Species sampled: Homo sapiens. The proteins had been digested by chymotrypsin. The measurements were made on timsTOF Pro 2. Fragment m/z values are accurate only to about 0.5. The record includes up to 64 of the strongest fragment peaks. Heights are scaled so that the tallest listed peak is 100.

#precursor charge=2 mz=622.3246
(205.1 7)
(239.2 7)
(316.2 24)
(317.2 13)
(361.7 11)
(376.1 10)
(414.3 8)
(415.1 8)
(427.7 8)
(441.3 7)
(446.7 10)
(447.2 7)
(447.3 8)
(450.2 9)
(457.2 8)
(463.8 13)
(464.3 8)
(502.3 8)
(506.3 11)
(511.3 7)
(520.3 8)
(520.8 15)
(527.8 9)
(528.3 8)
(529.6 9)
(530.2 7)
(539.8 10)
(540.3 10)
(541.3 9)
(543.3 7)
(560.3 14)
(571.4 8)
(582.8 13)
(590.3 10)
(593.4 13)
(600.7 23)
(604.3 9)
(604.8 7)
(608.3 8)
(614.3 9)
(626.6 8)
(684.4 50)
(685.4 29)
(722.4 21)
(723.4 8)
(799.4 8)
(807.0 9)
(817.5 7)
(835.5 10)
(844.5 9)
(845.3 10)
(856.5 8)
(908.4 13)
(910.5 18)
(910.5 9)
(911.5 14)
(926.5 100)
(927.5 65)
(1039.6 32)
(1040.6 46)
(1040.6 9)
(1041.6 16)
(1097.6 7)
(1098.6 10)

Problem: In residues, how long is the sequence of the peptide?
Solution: Length: 10 residues.

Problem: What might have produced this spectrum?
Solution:
#1 FGLPRLPEEW | 99%

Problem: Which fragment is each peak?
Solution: 926.5 y7; 927.5 y7 M+1; 684.4 b6; 1039.6 y8; 685.4 b6 M+1; 316.2 y2-H2O; 910.5 b8; 560.3 y4; 908.4 y7-H2O; 463.8 y7++; 520.3 y8++ or b9++; 571.4 b5